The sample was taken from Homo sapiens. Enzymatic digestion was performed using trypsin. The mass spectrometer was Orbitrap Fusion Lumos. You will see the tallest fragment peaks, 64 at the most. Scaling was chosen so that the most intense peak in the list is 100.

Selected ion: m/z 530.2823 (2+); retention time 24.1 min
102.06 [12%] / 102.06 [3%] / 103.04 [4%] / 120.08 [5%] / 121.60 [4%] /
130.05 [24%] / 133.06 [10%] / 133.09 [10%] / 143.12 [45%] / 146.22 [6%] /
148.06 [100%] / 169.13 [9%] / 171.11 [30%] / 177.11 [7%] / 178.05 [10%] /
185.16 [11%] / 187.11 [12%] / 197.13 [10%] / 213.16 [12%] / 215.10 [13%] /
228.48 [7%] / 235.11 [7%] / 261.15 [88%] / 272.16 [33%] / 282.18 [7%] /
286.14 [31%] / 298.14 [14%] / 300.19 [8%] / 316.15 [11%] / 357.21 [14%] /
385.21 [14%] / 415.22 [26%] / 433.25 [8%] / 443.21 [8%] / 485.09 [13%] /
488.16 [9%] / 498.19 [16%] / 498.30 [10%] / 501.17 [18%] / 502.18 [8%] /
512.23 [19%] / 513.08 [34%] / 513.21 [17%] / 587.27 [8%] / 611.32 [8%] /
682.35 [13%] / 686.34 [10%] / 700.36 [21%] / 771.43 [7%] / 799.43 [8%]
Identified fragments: 148.06 y(1) +E, 261.15 y(2) +I, 171.11 b(2) +GL, 286.14 b(3) +D, 385.21 b(4) +V, 587.27 b(6) +DS, 700.36 b(7) +L, 799.43 b(8) +V, 130.05 y(1)-H2O, 682.35 b(7)-H2O, 143.12 a(2), 771.43 a(8), 185.16 int. LV-CO, 187.11 int. DV-CO, 213.16 int. LV, 215.10 int. DV, 282.18 int. SLV-H2O, 298.14 int. DSL-H2O, 300.19 int. SLV, 316.15 int. DSL, 415.22 int. VDSL, 102.06 immonium E
Potential peptides:
- GLDVDSLVIE (0.99)
Molecular formula: C46H78N10O18 | Monoisotopic mass: 1058.5496 Da | Mass error: +0.5 ppm | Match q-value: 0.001 | Protein: Large ribosomal subunit protein uL22 (RPL17, P18621) | Position in protein: 106-115 | Protein's organism: Homo sapiens | Measured neutral mass: 1058.550 Da | Peptide ends: one end was not made by the enzyme | Order not fixed by the main ion series: G1-L2, D5-S6